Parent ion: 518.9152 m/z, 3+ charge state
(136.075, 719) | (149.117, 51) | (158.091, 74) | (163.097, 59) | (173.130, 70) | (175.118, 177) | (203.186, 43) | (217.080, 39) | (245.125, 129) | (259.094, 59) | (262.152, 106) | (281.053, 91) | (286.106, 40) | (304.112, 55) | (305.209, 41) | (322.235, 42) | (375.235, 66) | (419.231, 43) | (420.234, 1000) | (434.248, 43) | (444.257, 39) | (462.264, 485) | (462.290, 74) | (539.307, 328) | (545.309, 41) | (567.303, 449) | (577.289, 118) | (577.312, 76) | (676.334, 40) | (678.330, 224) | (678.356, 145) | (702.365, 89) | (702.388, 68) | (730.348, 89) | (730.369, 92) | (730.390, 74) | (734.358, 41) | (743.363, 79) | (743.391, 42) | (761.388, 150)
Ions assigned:
136.075 imm Y
158.091 y1-NH3
175.118 y1
217.080 internal-TD
245.125 y2-NH3
262.152 y2
304.112 internal-TDS
305.209 cleaved tag
375.235 y3
420.234 b1
444.257 y4-H2O
462.264 y4
539.307 a2
567.303 b2
577.289 y5
678.330 y6
702.365 a3
730.369 b3
ID: (+304.21)-DFYM(+15.99)TDSISR, high, 99%
Modified residues: an iTRAQ 8-plex tag on the N-terminus and oxidation on M4
Share of listed intensity explained: 74%
Source protein: NADH-ubiquinone oxidoreductase 75 kDa subunit, mitochondrial (NDUFS1, A0ABI7ZB33)
Residues: 657-666
Order taken from the database: none

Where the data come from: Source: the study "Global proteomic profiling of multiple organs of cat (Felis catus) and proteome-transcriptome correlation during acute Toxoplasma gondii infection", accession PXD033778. Species: Felis catus. The sample: time: 7 days post-infection. Peptides were produced with trypsin as the protease. Acquisition was done on TripleTOF 5600.